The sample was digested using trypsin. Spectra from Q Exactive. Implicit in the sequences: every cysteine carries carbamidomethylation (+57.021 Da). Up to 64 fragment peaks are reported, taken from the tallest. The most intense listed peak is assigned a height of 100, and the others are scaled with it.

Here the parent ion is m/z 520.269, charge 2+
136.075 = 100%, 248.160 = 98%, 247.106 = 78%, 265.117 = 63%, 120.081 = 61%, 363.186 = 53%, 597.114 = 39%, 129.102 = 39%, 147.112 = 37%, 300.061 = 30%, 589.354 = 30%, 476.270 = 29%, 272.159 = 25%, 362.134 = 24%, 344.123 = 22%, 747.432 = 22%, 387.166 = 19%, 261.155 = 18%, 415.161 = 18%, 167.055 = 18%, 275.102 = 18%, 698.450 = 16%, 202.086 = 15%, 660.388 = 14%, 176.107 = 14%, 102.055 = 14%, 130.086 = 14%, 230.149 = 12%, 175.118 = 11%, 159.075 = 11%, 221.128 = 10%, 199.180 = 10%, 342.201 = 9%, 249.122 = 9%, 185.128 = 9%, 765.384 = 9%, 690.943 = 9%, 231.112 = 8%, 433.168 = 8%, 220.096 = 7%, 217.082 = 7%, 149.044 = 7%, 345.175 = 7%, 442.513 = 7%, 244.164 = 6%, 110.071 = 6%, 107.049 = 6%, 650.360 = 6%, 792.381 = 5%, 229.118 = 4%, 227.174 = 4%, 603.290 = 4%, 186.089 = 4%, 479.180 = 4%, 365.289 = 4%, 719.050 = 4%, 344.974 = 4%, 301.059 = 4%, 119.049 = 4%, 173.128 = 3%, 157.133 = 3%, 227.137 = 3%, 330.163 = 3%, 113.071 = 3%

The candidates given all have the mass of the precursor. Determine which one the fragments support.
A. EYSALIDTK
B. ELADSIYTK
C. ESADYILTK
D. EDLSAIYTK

Result: A, EYSALIDTK.

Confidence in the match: 0.99
Ion assignments: 147.11 -> y1 | 248.16 -> y2 | 363.19 -> y3 | 476.27 -> y4 | 589.35 -> y5 | 660.39 -> y6 | 792.38 -> b7 | 129.10 -> y1-H2O | 130.09 -> y1-NH3 | 230.15 -> y2-H2O | 345.18 -> y3-H2O | 275.10 -> b2-H2O | 362.13 -> b3-H2O | 433.17 -> b4-H2O | 102.06 -> a1 | 265.12 -> a2 | 157.13 -> int(AL-CO) | 159.08 -> int(SA) | 185.13 -> int(AL) | 199.18 -> int(LI-CO) | 217.08 -> int(DT) | 227.17 -> int(LI) | 229.12 -> int(ID) | 272.16 -> int(SAL) | 330.16 -> int(IDT) | 342.20 -> int(LID) | 136.08 -> imm Y